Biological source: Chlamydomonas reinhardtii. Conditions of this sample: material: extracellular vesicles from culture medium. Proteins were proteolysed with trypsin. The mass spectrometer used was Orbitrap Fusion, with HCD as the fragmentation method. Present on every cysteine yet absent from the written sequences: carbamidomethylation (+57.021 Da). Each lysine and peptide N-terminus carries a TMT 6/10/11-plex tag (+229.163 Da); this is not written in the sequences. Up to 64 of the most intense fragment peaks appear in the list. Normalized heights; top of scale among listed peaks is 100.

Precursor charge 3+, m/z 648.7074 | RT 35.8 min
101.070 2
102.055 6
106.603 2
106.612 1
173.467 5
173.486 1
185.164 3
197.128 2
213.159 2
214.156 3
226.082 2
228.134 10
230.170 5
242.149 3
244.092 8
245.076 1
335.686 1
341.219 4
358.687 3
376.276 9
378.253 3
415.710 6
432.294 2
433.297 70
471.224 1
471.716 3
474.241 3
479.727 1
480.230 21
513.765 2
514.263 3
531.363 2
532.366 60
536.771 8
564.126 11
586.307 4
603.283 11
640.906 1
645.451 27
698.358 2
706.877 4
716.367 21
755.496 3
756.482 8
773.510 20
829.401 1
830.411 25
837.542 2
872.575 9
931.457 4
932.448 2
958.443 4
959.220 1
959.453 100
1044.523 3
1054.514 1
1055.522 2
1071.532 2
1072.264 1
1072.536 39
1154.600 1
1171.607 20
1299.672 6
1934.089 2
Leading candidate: EDELNEIVQLVGK
Probability: 0.99
Modifications: only the fixed ones | Molecular formula: C80[13C]8H148N18[15N]2O28 | Source protein: H(+)-transporting two-sector ATPase (CHLRE_10g461050v5, A8I164)
Peak assignments:
376.28: y1
433.30: y2
532.37: y3
645.45: y4
773.51: y5
872.58: y6
474.24: b2
603.28: b3
716.37: b4
830.41: b5
959.45: b6
1072.54: b7
1171.61: b8
1299.67: b9
756.48: y5-NH3
698.36: b4-H2O
931.46: a6
185.16: int IV-CO
213.16: int IV
214.16: int QL-CO
226.08: int NE-H2O
228.13: int LN
242.15: int QL
244.09: int NE
245.08: int DE
341.22: int IVQ
101.07: Imm-Q
102.06: Imm-E
230.17: whole tag